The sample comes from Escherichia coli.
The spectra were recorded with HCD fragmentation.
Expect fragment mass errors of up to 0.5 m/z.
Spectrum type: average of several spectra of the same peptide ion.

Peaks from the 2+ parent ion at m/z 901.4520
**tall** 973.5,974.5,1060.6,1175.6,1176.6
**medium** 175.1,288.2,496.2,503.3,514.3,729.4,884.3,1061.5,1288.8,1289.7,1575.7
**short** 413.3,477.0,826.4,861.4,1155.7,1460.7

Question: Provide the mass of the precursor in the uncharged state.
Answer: From (m/z − 1.00728) × 2 we get 1800.889 Da.

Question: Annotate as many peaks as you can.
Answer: 175.1 y1, 496.2 b5-H2O, 503.3 y5, 514.3 b5, 729.4 y7, 973.5 y9, 974.5 y9 isotope, 1060.6 y10, 1061.5 y10 isotope, 1175.6 y11, 1176.6 y11 isotope, 1288.8 y12, 1289.7 y12 isotope, 1460.7 y14, 1575.7 y15

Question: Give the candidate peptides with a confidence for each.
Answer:
  LLDGDIDSPFPETAGVR | 99%

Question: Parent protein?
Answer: Sensor protein TorS (torS, P39453), residues 370 to 386.

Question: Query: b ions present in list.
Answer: b5.